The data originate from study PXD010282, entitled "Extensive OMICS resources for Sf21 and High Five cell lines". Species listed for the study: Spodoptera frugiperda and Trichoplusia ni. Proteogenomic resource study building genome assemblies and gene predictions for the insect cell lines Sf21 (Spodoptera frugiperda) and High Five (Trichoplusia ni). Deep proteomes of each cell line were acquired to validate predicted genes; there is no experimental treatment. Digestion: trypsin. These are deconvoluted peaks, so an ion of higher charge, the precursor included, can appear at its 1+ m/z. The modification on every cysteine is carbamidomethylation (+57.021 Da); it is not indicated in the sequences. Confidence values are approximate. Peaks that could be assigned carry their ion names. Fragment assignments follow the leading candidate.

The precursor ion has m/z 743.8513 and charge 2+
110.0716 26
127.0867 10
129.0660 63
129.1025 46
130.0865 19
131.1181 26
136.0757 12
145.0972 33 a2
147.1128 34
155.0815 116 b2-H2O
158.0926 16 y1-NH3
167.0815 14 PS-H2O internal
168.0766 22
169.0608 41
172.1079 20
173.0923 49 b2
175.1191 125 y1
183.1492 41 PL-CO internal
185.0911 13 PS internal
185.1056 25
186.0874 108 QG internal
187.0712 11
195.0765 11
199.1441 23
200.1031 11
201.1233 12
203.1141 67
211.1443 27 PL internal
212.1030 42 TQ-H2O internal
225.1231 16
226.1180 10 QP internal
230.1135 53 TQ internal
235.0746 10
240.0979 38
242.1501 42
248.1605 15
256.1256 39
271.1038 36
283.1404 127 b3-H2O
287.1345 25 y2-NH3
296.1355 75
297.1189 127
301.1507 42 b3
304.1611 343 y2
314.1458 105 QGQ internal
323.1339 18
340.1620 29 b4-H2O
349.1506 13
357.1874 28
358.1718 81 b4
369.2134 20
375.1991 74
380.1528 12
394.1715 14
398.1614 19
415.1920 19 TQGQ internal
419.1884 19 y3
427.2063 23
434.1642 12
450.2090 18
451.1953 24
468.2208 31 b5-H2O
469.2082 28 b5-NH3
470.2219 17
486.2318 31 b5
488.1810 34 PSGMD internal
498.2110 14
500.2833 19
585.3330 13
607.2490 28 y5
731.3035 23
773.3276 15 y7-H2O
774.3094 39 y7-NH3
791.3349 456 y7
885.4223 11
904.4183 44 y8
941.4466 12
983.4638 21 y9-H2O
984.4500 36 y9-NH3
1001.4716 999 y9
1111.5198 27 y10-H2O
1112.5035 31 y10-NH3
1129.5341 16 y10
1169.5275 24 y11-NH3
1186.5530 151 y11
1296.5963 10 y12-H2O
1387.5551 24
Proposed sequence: ATQGQPLPSGMDER, 99%
Modifications: none | Chemical formula: C60H99N19O23S | Theoretical neutral mass: 1485.6882 Da | Precursor mass error: -0.1 ppm | Precursor neutral mass: 1485.688 Da | Order not shown by the fragments: A1-T2, P8-S9, G10-M11